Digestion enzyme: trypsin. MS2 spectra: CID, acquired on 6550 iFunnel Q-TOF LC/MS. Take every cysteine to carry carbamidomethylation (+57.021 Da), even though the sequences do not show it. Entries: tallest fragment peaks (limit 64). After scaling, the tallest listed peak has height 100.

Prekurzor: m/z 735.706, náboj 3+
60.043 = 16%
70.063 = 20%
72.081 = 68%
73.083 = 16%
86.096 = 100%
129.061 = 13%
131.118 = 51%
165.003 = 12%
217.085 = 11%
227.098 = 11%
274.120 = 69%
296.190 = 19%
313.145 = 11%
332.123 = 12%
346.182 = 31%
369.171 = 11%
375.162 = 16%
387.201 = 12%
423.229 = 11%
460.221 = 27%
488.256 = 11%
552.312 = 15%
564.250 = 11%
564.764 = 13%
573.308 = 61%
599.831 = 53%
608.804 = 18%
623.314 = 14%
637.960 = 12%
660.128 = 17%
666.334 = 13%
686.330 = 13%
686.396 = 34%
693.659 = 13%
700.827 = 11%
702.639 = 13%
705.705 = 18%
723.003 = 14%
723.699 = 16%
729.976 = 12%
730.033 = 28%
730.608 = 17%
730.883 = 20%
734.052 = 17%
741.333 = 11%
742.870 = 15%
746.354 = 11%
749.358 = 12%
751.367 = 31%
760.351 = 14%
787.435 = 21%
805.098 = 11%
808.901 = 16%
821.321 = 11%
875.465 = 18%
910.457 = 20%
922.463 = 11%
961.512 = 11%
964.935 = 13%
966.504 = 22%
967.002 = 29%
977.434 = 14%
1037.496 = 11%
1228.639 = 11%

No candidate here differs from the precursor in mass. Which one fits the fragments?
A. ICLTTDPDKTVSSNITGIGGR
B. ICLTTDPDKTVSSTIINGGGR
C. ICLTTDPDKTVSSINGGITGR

B
Matching b and y ions: 8 for A, 12 for B and 8 for C.

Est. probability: 90%
Peak assignments:
* 70.063 = P immonium
* 72.081 = V immonium
* 86.096 = L/I immonium
* 274.120 = b2+
* 346.182 = y4+
* 387.201 = b3+
* 460.221 = y5+
* 488.256 = b4+
* 564.764 = b10-NH3++
* 573.308 = y6+
* 666.334 = b12++
* 686.330 = b6-H2O+
* 686.396 = y7+
* 700.827 = b13-H2O++
* 730.033 = p-NH3+++
* 751.367 = b14-H2O++
* 787.435 = y8+
* 808.901 = y16++
* 961.512 = y10+
* 966.504 = y19++
* 967.002 = y19++ iso1
* 1037.496 = y20-H2O++